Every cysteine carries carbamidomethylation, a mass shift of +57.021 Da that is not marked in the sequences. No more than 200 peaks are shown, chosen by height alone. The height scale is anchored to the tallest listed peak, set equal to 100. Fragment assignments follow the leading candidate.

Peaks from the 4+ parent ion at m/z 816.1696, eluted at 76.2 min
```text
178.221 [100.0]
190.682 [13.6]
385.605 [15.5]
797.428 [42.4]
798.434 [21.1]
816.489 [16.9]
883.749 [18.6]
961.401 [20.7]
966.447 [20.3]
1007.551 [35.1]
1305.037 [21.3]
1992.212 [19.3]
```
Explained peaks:
m/z 797.43: y7
m/z 1007.55: y9
m/z 961.40: b8
m/z 798.43: y7 isotope
Proposed sequence: VQEQMANCPK(+114.04)FVPVVPTSQPIPSNIPNR
Confidence: low
Runners-up: none in contention
Measured neutral mass: 3260.649 Da

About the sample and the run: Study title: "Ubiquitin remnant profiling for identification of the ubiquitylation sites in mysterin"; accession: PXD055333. Sample species: Homo sapiens. Sample details: strain: HEK293T; material: cells; extract: K-ε-GG ubiquitin remnant peptide enrichment. The proteins underwent trypsin digestion. The instrument was Orbitrap Fusion Lumos, and the fragmentation method was HCD.